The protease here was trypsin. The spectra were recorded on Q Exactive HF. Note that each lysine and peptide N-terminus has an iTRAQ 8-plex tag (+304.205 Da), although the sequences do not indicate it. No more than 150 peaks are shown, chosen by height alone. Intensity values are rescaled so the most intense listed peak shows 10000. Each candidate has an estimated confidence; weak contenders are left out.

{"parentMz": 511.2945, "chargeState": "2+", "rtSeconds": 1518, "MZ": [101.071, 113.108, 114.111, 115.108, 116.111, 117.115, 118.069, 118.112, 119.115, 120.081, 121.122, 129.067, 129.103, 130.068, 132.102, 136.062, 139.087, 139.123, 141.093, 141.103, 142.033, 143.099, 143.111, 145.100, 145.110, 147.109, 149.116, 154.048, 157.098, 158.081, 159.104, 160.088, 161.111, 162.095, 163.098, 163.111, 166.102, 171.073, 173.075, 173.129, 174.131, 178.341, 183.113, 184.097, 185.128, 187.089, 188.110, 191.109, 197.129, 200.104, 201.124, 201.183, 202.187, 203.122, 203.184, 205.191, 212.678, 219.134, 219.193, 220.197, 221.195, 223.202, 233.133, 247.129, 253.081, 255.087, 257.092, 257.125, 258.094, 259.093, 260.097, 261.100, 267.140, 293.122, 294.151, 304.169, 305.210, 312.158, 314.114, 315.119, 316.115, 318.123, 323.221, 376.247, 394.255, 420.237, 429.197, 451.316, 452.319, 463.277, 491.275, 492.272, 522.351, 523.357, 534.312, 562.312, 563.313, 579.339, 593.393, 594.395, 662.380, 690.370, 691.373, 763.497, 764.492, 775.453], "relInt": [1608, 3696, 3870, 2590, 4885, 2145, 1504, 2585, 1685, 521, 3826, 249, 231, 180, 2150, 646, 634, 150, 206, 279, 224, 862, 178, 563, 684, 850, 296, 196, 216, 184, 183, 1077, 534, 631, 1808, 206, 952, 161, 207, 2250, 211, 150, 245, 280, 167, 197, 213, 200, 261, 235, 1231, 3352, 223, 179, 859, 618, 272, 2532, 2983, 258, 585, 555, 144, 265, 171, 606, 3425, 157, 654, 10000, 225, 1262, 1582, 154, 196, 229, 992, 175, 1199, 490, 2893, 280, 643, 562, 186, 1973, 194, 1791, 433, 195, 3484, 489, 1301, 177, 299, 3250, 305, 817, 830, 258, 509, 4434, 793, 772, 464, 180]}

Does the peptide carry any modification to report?
No, there is none to report.

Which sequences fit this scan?
DAAQLSI (0.99)

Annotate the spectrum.
132.102 y(1) | 219.134 y(2) | 420.237 b(1) | 491.275 b(2) | 562.312 b(3) | 690.370 b(4) | 201.124 y(2)-H2O | 463.277 a(2) | 534.312 a(3) | 101.071 imm. Q | 305.210 intact tag | 113.108 reporter | 114.111 reporter | 115.108 reporter | 116.111 reporter | 117.115 reporter | 118.112 reporter | 119.115 reporter | 121.122 reporter | 563.313 b(3) M+1 | 691.373 b(4) M+1